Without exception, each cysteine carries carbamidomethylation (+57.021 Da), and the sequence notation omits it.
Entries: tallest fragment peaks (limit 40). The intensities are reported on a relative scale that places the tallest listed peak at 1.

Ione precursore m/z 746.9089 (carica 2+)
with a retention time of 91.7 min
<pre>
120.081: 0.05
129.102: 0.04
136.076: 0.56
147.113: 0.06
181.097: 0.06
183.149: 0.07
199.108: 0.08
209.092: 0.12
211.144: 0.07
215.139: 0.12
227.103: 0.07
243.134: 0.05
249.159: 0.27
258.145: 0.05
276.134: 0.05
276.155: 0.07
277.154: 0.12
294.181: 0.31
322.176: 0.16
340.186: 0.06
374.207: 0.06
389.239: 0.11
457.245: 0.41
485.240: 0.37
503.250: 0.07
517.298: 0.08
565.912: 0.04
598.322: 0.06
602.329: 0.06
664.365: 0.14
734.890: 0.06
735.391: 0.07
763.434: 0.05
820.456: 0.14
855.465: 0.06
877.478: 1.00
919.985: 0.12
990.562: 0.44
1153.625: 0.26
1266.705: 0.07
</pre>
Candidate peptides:
  EPIYLGGVFQLEK	99%
Chemical formula: C71H109N15O20; Theoretical neutral mass: 1491.7973 Da; Mass error: +4.0 ppm; Intensity explained: 80%; Protein's organism: Homo sapiens; Precursor neutral mass: 1491.803 Da; Stretches of unproven order: E1-P2
Assigned peaks:
120.081	imm F
129.102	y1-H2O+
136.076	imm Y
147.113	y1+
183.149	internal-PI-CO
199.108	a2+
209.092	b2-H2O+
211.144	internal-PI
215.139	internal-LE-CO
227.103	b2+
243.134	internal-LE
249.159	internal-IY-CO
258.145	y2-H2O+
276.134	internal-FQ
276.155	y2+
277.154	internal-IY
322.176	b3-H2O+
340.186	b3+
374.207	internal-PIY
389.239	y3+
485.240	b4-H2O+
503.250	b4+
517.298	y4+
598.322	b5-H2O+
664.365	y5+
763.434	y6+
820.456	y7+
877.478	y8+
990.562	y9+
1153.625	y10+
1266.705	y11+

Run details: Organism(s): Homo sapiens. Recorded for this sample: strain: A549; material: cells; treatment: TNF-alpha; extract: FLAG-TNF receptor complex pull-down, in-gel digestion; method: SILAC labelling; fraction: 8. Fragmentation | HCD.